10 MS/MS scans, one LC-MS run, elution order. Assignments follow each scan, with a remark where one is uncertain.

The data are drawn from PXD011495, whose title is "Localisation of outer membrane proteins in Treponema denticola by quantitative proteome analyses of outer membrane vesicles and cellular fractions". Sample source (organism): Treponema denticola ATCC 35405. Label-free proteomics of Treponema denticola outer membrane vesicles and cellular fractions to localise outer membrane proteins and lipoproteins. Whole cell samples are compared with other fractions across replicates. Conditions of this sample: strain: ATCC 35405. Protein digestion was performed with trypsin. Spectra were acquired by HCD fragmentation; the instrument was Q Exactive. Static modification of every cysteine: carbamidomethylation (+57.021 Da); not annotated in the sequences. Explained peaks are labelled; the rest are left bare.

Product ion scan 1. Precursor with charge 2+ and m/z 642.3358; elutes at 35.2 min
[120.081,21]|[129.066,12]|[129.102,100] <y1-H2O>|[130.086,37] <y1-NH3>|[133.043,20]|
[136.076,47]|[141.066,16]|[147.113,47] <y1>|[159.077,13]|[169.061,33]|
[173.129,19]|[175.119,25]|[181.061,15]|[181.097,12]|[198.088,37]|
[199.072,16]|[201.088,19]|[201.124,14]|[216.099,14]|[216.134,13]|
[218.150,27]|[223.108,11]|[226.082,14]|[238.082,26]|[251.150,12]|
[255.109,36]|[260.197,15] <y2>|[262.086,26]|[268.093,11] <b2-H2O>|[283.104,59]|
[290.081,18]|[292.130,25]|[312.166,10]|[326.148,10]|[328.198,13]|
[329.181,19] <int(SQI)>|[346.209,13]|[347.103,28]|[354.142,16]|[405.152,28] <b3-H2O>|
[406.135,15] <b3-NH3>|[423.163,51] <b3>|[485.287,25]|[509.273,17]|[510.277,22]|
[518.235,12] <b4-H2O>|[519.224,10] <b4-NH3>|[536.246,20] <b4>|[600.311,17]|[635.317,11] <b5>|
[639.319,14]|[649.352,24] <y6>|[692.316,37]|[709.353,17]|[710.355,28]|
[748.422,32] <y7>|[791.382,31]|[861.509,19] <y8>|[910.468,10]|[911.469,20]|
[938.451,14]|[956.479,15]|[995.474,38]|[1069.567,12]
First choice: (ac)-ENHLVSSSQIK [toss-up]

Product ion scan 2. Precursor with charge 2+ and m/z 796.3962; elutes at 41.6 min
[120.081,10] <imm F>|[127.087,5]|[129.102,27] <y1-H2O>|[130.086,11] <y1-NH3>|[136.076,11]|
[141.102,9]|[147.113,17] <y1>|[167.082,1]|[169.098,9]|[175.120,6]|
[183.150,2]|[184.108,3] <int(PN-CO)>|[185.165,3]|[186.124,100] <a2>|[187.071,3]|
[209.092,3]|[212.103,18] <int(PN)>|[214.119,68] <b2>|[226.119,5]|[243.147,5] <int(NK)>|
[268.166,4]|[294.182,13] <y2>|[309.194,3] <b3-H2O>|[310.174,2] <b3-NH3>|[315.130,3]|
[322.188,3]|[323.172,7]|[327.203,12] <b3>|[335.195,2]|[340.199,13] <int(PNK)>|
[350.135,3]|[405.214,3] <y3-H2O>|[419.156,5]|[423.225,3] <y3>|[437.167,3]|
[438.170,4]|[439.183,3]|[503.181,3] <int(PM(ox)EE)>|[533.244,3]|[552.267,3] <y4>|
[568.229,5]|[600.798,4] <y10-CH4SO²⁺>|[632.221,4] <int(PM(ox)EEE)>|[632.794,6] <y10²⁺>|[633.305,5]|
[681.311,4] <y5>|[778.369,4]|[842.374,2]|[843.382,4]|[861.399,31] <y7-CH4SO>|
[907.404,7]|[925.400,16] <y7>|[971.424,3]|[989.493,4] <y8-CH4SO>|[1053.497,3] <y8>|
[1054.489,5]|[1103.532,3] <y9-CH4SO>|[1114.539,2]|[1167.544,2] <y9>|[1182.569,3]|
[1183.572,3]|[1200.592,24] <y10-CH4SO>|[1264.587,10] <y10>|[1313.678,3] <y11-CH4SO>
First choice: NVLPNKPM(ox)EEEFK isolated at M+1 [near certain]
From protein: Phosphatase/nucleotidase (TDE_0870, Q73PC9)

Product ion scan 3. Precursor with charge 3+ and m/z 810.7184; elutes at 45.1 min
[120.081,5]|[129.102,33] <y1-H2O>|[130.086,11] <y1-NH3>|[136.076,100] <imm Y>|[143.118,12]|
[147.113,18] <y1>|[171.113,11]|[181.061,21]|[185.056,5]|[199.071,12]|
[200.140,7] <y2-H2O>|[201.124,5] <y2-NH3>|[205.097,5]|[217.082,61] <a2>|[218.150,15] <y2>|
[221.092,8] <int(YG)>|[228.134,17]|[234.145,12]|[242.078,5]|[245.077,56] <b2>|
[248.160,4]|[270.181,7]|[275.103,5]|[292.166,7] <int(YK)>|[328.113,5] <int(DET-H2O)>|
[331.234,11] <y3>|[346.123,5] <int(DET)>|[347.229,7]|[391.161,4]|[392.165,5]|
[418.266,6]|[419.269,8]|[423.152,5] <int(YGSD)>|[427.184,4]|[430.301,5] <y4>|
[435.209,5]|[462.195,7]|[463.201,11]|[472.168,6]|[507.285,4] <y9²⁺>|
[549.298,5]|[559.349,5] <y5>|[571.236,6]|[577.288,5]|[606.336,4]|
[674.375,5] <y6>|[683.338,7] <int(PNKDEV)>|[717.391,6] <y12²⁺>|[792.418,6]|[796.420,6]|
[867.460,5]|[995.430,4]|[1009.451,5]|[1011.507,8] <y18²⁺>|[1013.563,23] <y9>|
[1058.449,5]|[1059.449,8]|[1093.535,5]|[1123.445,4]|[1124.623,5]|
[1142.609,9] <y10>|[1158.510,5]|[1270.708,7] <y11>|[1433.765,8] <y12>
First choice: DEYGSDETVYKEPNKDEVLAK isolated at M+1 [near certain]
From protein: Lipoprotein, putative (TDE_2540, Q73JX3)

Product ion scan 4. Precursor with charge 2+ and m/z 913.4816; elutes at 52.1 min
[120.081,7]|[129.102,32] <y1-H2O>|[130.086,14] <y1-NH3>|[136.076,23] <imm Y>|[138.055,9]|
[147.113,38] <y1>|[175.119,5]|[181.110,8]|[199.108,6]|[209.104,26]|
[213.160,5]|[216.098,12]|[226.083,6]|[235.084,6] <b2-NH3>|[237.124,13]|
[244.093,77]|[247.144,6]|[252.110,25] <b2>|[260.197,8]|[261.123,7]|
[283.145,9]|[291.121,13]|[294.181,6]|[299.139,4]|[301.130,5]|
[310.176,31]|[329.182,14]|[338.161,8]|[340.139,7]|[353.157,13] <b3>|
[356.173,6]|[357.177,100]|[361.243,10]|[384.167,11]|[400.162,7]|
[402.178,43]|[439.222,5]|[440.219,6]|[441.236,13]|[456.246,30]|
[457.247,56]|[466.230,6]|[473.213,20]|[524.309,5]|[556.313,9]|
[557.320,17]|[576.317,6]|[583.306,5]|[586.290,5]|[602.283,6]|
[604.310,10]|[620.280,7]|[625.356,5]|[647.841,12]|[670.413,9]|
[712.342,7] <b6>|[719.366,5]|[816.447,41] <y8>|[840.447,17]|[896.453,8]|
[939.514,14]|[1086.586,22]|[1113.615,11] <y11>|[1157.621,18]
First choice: HNTPYVPSIPPSTTVSK isolated at M+1 [likely]

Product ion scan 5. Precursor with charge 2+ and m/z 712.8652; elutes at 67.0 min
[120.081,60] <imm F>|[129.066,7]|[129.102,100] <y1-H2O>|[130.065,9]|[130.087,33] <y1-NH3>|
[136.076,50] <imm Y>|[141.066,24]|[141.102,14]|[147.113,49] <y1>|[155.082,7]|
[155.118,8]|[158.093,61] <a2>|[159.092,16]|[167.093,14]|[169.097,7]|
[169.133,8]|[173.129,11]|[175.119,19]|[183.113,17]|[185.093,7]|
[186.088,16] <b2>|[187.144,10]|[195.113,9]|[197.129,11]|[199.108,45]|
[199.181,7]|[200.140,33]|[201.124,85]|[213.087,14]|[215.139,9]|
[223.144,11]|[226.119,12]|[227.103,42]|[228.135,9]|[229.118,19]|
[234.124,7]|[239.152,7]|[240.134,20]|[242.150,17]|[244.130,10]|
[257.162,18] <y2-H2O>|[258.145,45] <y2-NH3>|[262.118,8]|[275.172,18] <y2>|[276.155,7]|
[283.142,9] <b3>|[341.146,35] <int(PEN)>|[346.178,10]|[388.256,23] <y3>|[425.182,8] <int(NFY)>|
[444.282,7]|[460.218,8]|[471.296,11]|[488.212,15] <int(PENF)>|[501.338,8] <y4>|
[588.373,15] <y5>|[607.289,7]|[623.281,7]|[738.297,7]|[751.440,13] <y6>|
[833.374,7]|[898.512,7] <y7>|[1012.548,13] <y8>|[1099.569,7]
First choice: NAPENFYSIIQK isolated at M+1 [near certain]
From protein: Pyrrolo-quinoline quinone repeat domain-containing protein (TDE_2698, Q73J78)

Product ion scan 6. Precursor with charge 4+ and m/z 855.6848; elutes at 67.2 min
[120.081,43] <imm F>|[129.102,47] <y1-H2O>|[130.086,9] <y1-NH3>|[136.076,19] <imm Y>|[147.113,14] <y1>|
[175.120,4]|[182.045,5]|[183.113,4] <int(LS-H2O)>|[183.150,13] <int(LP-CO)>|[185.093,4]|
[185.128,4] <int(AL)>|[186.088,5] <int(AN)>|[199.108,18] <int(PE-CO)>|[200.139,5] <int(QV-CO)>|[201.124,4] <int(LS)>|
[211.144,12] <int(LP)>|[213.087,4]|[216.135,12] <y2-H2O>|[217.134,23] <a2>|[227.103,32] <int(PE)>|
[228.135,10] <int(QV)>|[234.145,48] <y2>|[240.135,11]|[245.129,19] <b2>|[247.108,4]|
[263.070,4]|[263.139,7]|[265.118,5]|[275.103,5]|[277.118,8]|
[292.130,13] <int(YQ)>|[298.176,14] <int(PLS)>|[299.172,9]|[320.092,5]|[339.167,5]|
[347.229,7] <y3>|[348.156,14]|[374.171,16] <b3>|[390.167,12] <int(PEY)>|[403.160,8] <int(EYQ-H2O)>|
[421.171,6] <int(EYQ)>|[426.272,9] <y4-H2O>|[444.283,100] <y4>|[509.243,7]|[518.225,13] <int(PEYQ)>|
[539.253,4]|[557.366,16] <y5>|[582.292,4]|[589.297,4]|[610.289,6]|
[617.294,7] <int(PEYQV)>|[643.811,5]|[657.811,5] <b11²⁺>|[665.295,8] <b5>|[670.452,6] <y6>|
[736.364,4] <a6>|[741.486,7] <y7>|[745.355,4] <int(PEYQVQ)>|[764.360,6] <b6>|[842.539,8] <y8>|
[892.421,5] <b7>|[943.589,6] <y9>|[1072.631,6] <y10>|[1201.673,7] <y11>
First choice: FPEYQVQVEGHANTTTGTEKEETTALLPLSK isolated at M+1 [near certain]
From protein: OmpA family protein (TDE_2028, Q73L37)

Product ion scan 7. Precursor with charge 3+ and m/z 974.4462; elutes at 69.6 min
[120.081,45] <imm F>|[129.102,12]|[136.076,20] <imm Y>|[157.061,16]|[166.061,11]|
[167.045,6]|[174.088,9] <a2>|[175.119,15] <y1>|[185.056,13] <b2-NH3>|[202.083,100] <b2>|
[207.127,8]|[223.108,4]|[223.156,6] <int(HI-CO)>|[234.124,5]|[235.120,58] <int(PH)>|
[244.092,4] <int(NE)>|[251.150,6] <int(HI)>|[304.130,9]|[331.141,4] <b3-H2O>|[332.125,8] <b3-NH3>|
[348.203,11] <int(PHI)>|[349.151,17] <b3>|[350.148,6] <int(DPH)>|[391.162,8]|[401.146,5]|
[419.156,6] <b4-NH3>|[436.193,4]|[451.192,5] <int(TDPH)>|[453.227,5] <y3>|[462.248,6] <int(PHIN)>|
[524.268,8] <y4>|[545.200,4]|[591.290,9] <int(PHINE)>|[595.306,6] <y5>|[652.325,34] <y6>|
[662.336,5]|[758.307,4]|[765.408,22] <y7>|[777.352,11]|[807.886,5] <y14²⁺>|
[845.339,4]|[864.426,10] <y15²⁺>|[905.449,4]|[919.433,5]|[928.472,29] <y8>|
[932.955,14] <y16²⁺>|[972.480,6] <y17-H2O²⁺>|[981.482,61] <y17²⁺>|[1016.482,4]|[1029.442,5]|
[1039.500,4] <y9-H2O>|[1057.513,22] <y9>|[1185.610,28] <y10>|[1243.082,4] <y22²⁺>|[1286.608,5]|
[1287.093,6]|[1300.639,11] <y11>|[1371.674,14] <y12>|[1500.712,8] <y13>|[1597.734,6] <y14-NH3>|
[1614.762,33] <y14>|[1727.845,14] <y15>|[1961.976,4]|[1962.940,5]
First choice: SNFSGSYTDPHINEADKEYLGAAFMR isolated at M+1 [near certain]
From protein: Outer membrane protein beta-barrel domain-containing protein (TDE_2567, Q73K24)

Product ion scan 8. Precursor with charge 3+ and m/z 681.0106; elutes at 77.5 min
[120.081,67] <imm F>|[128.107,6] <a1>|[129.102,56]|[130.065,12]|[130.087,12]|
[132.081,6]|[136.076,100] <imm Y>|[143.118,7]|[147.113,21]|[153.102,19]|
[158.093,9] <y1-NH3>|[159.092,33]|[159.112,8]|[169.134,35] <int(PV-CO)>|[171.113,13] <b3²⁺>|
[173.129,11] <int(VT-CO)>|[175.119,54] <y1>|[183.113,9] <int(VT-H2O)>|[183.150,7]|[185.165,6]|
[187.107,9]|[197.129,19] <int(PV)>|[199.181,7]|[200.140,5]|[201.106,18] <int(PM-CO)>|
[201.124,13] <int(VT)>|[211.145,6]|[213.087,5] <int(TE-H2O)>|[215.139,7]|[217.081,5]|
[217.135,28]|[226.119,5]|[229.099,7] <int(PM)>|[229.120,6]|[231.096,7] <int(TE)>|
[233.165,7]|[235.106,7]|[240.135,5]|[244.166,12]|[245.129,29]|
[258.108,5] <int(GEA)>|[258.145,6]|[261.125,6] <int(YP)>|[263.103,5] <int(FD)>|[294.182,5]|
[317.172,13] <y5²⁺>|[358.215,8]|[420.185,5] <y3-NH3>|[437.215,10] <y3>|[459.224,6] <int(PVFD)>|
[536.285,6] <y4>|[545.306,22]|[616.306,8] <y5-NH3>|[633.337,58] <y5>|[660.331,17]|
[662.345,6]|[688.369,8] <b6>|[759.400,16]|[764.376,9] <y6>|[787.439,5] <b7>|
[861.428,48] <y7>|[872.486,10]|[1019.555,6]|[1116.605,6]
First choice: (ac)-IKGEAFVTEYPMPVFDR [very likely]
Precursor mass error: +3.6 ppm; From protein: Glycine reductase complex selenoprotein GrdB2 (grdB-2, Q73KU8)

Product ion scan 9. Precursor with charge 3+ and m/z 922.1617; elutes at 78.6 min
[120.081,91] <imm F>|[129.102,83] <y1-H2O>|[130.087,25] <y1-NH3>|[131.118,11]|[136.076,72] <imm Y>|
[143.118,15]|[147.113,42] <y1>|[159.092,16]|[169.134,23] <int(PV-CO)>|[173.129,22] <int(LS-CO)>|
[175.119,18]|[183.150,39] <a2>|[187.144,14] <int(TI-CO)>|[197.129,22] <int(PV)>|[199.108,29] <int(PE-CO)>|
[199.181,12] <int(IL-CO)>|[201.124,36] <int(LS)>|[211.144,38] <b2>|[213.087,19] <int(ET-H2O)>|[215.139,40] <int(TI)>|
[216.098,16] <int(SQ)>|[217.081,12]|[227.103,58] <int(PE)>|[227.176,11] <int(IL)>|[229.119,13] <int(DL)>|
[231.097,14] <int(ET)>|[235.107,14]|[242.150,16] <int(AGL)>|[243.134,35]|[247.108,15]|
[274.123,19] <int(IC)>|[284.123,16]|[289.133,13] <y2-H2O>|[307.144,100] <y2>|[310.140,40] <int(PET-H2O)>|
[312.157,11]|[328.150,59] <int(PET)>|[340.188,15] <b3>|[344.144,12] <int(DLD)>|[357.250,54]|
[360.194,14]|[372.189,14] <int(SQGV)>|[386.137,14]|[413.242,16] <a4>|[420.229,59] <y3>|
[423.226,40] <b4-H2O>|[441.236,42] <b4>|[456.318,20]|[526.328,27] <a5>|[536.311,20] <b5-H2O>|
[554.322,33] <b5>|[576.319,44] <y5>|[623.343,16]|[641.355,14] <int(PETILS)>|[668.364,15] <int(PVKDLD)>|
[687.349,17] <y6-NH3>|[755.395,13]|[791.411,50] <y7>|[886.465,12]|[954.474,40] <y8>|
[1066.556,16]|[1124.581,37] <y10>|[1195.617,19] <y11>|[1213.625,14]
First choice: IPETILSPVKDLDFAGLYSQGVICK isolated at M+1 [near certain]
From protein: Metalloprotease TldD/E C-terminal domain-containing protein (TDE_2405, Q73JL3)

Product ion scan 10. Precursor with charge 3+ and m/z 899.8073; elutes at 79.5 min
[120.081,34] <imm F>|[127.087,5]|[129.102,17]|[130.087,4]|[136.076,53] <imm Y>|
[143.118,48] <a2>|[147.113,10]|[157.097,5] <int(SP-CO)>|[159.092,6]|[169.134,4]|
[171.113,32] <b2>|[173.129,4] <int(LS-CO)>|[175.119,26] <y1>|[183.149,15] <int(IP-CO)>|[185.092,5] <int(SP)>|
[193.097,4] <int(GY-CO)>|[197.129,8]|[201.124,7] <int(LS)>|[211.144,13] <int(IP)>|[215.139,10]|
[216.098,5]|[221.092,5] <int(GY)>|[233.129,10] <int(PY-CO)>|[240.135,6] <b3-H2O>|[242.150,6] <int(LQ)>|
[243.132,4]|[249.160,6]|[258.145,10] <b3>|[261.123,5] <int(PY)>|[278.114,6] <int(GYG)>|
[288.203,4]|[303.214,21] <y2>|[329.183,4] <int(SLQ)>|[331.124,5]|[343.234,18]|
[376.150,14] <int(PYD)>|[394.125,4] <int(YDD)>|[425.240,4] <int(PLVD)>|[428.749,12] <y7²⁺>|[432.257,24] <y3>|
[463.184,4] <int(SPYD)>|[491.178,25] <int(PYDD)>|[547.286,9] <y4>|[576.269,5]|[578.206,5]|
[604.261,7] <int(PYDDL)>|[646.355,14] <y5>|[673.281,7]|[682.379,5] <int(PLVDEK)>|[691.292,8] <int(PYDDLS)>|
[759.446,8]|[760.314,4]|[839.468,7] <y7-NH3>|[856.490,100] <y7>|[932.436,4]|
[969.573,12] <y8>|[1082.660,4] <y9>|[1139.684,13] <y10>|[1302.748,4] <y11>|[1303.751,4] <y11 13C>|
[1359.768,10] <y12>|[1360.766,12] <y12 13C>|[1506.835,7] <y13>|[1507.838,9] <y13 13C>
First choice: AVSPYDDLSLQFGYGLIPLVDEKR isolated at M+2 [near certain]
From protein: Flagellar biosynthesis protein FlhA (flhA, Q73RN3)